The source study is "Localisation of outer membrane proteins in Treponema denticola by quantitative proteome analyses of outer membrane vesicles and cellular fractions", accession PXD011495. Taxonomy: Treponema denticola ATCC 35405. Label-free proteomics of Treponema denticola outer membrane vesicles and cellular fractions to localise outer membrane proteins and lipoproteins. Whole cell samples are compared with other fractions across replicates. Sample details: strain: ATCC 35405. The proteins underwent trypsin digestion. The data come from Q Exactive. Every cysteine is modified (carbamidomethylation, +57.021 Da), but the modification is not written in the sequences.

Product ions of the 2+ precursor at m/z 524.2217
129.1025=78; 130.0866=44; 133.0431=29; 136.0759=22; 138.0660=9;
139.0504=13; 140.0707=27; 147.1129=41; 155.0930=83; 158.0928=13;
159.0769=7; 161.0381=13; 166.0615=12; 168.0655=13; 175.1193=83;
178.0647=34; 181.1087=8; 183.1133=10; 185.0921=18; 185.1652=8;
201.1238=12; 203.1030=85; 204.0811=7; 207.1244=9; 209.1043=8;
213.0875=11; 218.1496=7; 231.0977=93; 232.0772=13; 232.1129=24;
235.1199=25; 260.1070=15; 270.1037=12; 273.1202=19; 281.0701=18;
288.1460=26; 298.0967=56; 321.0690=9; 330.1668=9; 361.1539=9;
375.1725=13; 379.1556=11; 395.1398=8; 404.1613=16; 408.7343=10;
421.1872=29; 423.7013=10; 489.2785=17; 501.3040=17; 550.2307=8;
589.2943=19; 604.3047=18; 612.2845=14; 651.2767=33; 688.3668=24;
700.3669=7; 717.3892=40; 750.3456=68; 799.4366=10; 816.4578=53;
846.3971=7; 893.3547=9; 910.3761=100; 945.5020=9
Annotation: y1 +R (175.12), y3 +MD (421.19), y4 +E (550.23), y5 +T (651.28), y6 +V (750.35), y7 +C (910.38), b2 +HC (298.10), y1-NH3 (158.09), y2-NH3 (273.12), y3-NH3 (404.16), y7-NH3 (893.35), b3-H2O (379.16), a2 (270.10), int. VTE (330.17), int. CVT (361.15), immonium C(cam) (133.04)
Possible sequences:
  HCVTEMDR, almost certain, 99%
PTMs: only the fixed ones; Elemental formula: C40H66N14O15S2; Precursor error: +1.4 ppm; Matched intensity: 32%; Protein's organism: Treponema denticola; Measured neutral mass: 1046.429 Da; Order taken from the database: M6-D7